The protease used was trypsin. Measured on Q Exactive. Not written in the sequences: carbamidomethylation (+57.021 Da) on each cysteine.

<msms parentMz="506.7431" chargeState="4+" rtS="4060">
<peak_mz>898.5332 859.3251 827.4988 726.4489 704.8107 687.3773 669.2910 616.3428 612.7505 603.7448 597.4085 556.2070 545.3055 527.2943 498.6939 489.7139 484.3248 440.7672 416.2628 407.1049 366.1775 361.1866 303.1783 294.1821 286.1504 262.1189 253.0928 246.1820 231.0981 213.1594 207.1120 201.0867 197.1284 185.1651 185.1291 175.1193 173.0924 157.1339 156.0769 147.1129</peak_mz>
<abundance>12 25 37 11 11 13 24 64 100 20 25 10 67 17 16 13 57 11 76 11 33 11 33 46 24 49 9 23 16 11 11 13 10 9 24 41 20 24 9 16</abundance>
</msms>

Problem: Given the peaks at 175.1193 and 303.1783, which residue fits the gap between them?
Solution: They sit 128.0590 apart, and that matches glutamine (Q) (residue mass 128.0586).

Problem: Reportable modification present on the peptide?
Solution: The answer is no.

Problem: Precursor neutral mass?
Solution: 2022.943 Da = 4 × (m/z − 1.00728).

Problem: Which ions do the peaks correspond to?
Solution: 173.0924 [internal-AE-CO]; 175.1193 [y1]; 201.0867 [internal-AE]; 253.0928 [internal-DH]; 286.1504 [y2-NH3]; 303.1783 [y2]; 366.1775 [b3]; 407.1049 [internal-CMD]; 416.2628 [y3]; 489.7139 [b8 2+]; 527.2943 [y4-H2O]; 545.3055 [y4]; 603.7448 [b10-H2O 2+]; 612.7505 [b10 2+]; 616.3428 [y5]; 669.2910 [b11 2+]; 687.3773 [y6]; 704.8107 [b12 2+]

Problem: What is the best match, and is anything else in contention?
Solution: IDHPFAHCMDLAAELQR
Chance of being right: 0.99
Likely also present: LATELPLVR (2+), giving 185.1291 [b2]; 484.3248 [y4]; 597.4085 [y5]; 726.4489 [y6]; 827.4988 [y7]; 898.5332 [y8]